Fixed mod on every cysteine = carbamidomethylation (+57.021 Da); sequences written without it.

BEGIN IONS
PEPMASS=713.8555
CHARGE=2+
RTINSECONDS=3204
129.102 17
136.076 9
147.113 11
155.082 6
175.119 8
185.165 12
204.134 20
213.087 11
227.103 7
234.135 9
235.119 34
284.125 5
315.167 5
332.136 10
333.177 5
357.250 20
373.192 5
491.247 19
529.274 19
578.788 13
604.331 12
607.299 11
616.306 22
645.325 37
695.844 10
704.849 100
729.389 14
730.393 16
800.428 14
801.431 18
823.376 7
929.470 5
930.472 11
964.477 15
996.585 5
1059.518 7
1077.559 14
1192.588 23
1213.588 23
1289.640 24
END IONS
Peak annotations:
  147.11 y1
  204.13 y2
  333.18 y3
  491.25 y5
  604.33 y6
  964.48 y9
  1077.56 y10
  1192.59 y11
  1289.64 y12
  645.33 y12^2
  235.12 b2
  823.38 b7
  129.10 y1-18
  315.17 y3-18
  332.14 b3-18
  704.85 prec-18^2
  213.09 int PD
Match: HPDISCILGTEGK
Chance of being right: 99%
Modified residues: only the fixed ones
Monoisotopic mass: 1425.6922 Da
Precursor error: +3.0 ppm
Explained intensity: 57%
Protein match: Nuclear pore complex protein (Nup107, G3GY25)
Protein positions: 79-91
Species: Cricetulus griseus
Order not fixed by the main ion series: S5-I7, G9-T10

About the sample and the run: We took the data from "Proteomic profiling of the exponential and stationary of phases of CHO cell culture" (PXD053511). The analysed material came from Cricetulus griseus. The digest was prepared with trypsin. Run on Orbitrap Eclipse, fragmented with HCD.